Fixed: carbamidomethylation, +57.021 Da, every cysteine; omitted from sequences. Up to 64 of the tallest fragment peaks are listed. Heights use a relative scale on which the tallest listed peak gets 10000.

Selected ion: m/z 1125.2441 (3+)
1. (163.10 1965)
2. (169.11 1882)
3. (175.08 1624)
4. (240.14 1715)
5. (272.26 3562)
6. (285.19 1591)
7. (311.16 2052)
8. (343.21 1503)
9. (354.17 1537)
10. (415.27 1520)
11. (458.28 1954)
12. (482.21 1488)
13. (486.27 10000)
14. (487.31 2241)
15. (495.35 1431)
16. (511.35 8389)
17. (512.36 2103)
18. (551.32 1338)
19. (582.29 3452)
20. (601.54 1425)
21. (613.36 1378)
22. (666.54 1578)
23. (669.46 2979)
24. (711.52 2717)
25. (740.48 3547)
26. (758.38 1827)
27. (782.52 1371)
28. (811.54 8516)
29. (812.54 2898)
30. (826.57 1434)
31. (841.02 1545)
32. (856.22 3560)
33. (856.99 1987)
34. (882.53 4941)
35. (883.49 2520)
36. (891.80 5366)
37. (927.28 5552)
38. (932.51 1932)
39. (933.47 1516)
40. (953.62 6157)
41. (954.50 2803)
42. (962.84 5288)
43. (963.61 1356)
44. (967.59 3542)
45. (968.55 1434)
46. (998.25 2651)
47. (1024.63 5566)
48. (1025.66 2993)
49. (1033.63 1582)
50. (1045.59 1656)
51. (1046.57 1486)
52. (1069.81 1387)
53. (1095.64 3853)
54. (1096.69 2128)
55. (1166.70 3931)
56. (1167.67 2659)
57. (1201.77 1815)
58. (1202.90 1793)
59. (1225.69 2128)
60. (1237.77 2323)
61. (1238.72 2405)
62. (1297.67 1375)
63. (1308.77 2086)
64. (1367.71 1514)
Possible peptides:
  FAAPVPGAQQPSASASTAAAAAAAAAAAAAAAASAPAAPR (90%)
Mods: none
Intensity explained: 71%
Cleavages seen: 24 of 39
Protein: RING-type E3 ubiquitin transferase (Znrf2, A0ABK0LSC4)
Protein's organism: Rattus norvegicus
Precursor neutral mass: 3372.710 Da
Order not shown by the fragments: F1-V5, P6-G7, P11-A19, P36-A37
Peak assignments:
175.08	y1 +R
272.26	y2 +P
343.21	y3 +A
511.35	y5 +PA
582.29	y6 +A
669.46	y7 +S
740.48	y8 +A
811.54	y9 +A
882.53	y10 +A
953.62	y11 +A
1024.63	y12 +A
1095.64	y13 +A
1166.70	y14 +A
1237.77	y15 +A
1308.77	y16 +A
1367.71	y33++
486.27	b5
711.52	b8 +PGA
967.59	b10 +QQ
856.22	b19++
891.80	b20++ +A
927.28	b21++ +A
962.84	b22++ +A
998.25	b23++ +A
487.31	b5 M+1
512.36	y5 M+1
812.54	y9 M+1
883.49	y10 M+1
954.50	y11 M+1
968.55	b10 M+1
1025.66	y12 M+1
1096.69	y13 M+1
1167.67	y14 M+1

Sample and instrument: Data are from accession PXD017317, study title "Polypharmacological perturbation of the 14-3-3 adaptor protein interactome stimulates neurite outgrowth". The biological source of the sample is Rattus norvegicus. The sample: material: cortical neuron lysate; time: 7 days in vitro; extract: GST-14-3-3 epsilon pull-down. Proteins were cut into peptides with trypsin. Mass spectrometer used: Orbitrap Fusion. Expect fragment mass errors of up to 0.5 m/z.